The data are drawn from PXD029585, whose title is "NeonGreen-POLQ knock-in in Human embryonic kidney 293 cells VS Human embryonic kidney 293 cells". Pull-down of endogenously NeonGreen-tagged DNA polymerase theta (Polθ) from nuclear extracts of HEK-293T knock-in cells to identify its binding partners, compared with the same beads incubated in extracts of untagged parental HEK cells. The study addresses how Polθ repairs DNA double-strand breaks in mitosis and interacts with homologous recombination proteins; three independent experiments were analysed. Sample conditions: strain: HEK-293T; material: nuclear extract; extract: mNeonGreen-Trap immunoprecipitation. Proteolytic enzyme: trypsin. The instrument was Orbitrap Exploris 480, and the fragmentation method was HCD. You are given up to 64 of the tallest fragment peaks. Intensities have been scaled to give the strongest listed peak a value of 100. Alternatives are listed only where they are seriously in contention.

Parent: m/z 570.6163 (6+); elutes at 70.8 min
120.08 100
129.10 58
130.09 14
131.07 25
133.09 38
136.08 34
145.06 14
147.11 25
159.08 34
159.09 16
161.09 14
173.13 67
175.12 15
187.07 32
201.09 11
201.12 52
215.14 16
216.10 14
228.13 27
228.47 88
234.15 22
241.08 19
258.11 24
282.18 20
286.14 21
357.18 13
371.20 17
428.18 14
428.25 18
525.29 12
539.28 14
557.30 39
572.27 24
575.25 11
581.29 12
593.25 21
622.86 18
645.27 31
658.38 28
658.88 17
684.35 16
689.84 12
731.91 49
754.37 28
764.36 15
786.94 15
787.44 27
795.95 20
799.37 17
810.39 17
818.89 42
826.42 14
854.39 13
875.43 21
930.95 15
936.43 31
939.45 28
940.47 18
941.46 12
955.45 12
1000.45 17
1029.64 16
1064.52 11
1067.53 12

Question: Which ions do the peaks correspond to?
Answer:
- 147.11: y1 +K
- 234.15: y2 +S
- 371.20: y3 +H
- 286.14: y5²⁺ +PC
- 684.35: y6 +I
- 799.37: y7 +D
- 936.43: y8 +H
- 1064.52: y9 +K
- 689.84: y12²⁺ +NSL
- 754.37: y13²⁺ +E
- 818.89: y14²⁺ +E
- 875.43: y15²⁺ +I
- 939.45: y16²⁺ +Q
- 201.12: b2 +VT
- 428.25: b4 +VQ
- 557.30: b5 +E
- 129.10: y1-H2O
- 130.09: y1-NH3
- 810.39: y14-NH3²⁺
- 930.95: y16-NH3²⁺
- 282.18: b3-H2O
- 539.28: b5-H2O
- 826.42: b15-H2O²⁺
- 173.13: a2
- 145.06: internal GS
- 215.14: internal TL
- 228.13: internal VQ
- 258.11: internal QE
- 357.18: internal VQE
- 120.08: imm. F

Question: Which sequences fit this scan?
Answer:
  VTVQELDGSFNHTLQIEENSLKHDIPCHSK: confident

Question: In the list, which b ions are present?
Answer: b2, b4 and b5.

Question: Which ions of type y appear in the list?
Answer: y1, y2, y3, y5, y6, y7, y8, y9, y12, y13, y14, y15 and y16.

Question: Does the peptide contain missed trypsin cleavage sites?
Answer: No cut occurred after K22, so the count is 1.